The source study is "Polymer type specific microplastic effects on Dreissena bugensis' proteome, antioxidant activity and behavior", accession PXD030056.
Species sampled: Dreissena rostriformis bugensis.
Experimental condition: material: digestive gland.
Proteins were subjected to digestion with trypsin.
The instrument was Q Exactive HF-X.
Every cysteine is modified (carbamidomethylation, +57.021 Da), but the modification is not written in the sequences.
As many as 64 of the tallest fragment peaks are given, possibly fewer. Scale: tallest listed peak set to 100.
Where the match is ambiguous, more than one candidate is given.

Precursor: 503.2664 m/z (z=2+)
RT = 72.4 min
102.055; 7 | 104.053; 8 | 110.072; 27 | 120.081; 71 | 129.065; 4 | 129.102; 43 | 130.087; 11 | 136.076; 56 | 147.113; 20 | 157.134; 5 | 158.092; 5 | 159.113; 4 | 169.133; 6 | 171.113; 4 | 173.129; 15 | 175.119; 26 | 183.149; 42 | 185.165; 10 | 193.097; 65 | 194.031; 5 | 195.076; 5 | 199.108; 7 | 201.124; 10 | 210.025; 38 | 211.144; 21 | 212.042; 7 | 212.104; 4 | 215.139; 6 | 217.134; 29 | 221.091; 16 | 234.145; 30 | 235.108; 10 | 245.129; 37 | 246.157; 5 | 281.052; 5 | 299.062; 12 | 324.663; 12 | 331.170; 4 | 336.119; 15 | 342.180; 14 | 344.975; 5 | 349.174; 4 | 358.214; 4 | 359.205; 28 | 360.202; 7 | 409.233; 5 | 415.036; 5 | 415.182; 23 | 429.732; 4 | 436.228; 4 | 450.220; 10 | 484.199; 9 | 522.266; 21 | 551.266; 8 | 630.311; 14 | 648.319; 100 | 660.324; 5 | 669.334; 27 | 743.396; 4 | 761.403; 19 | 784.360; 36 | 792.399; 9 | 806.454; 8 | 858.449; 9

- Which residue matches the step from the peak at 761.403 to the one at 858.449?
  The residue matching the gap of 97.046 is proline (P), residue mass 97.053.

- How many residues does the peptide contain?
  Number of residues: 9.

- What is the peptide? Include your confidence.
    FPLPTTDSK (confidence 99%)

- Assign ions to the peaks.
  120.081: imm F | 129.102: y1-H2O | 130.087: y1-NH3 | 147.113: y1 | 217.134: a2 | 234.145: y2 | 245.129: b2 | 324.663: y6++ | 349.174: y3 | 358.214: b3 | 415.182: int. PTTD | 429.732: y8++ | 450.220: y4 | 551.266: y5 | 630.311: y6-H2O | 648.319: y6 | 743.396: y7-H2O | 761.403: y7 | 858.449: y8

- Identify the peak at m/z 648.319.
  m/z 648.319 is identified as y6, representing the last 6 residues (PTTDSK), charge 1+.